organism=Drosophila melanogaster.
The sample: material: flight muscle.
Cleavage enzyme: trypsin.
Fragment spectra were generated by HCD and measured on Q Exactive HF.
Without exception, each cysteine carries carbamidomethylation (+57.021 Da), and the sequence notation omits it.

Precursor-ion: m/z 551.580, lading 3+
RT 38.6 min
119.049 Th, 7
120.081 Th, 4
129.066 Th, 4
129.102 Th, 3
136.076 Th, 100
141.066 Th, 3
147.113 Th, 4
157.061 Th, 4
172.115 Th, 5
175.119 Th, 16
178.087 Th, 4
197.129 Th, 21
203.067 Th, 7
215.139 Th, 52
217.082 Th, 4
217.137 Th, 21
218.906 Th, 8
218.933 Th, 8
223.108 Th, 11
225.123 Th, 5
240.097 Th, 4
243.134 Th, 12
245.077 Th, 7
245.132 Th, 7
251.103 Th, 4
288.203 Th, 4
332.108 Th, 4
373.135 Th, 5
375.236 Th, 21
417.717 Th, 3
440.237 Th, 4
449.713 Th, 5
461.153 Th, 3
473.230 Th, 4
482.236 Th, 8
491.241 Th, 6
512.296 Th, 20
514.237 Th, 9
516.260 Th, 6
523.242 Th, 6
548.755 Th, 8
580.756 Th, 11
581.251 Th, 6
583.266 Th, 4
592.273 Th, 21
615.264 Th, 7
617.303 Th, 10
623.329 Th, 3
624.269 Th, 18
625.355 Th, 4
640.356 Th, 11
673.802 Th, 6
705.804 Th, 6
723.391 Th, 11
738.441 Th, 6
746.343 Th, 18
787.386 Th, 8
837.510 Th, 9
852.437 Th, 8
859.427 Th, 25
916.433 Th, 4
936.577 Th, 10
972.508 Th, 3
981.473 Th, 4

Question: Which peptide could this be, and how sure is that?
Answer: ELYSDEEM(ox)QHSLR (99%)

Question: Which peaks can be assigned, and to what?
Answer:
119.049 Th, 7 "?"
120.081 Th, 4 "?"
129.066 Th, 4 "?"
129.102 Th, 3 "?"
136.076 Th, 100 "immonium Y"
141.066 Th, 3 "?"
147.113 Th, 4 "?"
157.061 Th, 4 "?"
172.115 Th, 5 "?"
175.119 Th, 16 "y(1)+"
178.087 Th, 4 "?"
197.129 Th, 21 "?"
203.067 Th, 7 "int(SD)"
215.139 Th, 52 "a(2)+"
217.082 Th, 4 "int(DE-CO)"
217.137 Th, 21 "?"
218.906 Th, 8 "?"
218.933 Th, 8 "?"
223.108 Th, 11 "int(YS-CO)"
225.123 Th, 5 "b(2)-H2O+"
240.097 Th, 4 "?"
243.134 Th, 12 "b(2)+"
245.077 Th, 7 "int(DE)"
245.132 Th, 7 "?"
251.103 Th, 4 "int(YS)"
288.203 Th, 4 "y(2)+"
332.108 Th, 4 "int(SDE)"
373.135 Th, 5 "?"
375.236 Th, 21 "y(3)+"
417.717 Th, 3 "?"
440.237 Th, 4 "?"
449.713 Th, 5 "y(7)-H2O++"
461.153 Th, 3 "int(SDEE)"
473.230 Th, 4 "?"
482.236 Th, 8 "?"
491.241 Th, 6 "y(8)-CH4SO++"
512.296 Th, 20 "y(4)+"
514.237 Th, 9 "y(8)-H2O++"
516.260 Th, 6 "?"
523.242 Th, 6 "y(8)++"
548.755 Th, 8 "y(9)-CH4SO++"
580.756 Th, 11 "y(9)++"
581.251 Th, 6 "?"
583.266 Th, 4 "?"
592.273 Th, 21 "y(10)-CH4SO++"
615.264 Th, 7 "y(10)-H2O++"
617.303 Th, 10 "?"
623.329 Th, 3 "y(5)-NH3+"
624.269 Th, 18 "y(10)++"
625.355 Th, 4 "?"
640.356 Th, 11 "y(5)+"
673.802 Th, 6 "y(11)-CH4SO++"
705.804 Th, 6 "y(11)++"
723.391 Th, 11 "y(6)-CH4SO+"
738.441 Th, 6 "?"
746.343 Th, 18 "?"
787.386 Th, 8 "y(6)+"
837.510 Th, 9 "?"
852.437 Th, 8 "y(7)-CH4SO+"
859.427 Th, 25 "?"
916.433 Th, 4 "y(7)+"
936.577 Th, 10 "?"
972.508 Th, 3 "?"
981.473 Th, 4 "y(8)-CH4SO+"

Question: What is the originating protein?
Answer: Ryanodine receptor (RyR, Q24498), residues 1846 to 1858.

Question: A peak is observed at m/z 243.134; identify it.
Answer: The ion at m/z 243.134 is b(2)+, corresponding to the first 2 residues (EL), charge 1+.